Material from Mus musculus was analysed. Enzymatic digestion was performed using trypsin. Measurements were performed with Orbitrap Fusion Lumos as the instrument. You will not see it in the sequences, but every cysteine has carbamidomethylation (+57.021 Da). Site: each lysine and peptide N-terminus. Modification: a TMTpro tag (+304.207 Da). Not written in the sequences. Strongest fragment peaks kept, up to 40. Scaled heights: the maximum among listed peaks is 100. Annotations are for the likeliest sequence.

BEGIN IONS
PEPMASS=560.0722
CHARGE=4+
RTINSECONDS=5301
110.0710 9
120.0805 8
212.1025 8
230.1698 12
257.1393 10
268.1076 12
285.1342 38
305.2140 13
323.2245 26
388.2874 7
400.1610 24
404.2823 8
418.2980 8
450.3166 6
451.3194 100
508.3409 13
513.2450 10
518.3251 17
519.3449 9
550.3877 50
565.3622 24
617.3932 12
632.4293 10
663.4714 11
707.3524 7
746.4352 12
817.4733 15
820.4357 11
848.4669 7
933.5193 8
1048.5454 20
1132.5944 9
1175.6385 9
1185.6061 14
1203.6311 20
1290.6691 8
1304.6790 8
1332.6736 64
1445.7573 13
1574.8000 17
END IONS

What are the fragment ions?
mz,ion
451.3194,y1 +K
550.3877,y2 +V
663.4714,y3 +I
1132.5944,b7
1203.6311,b8 +A
1332.6736,b9 +E
1445.7573,b10 +I
1574.8000,b11 +E
1175.6385,a8
1304.6790,a9
110.0710,H immonium
120.0805,F immonium
305.2140,whole tag

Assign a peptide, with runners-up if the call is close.
FHDIISDAEIEIVK, probability 0.99

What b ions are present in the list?
b7, b8, b9, b10 and b11.

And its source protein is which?
Prolyl 4-hydroxylase subunit alpha-1 (P4ha1, Q60715), residues 340 to 353.

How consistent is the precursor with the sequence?
We calculate m/z 560.0723, so the error is -0.1 ppm.

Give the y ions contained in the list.
y1, y2 and y3.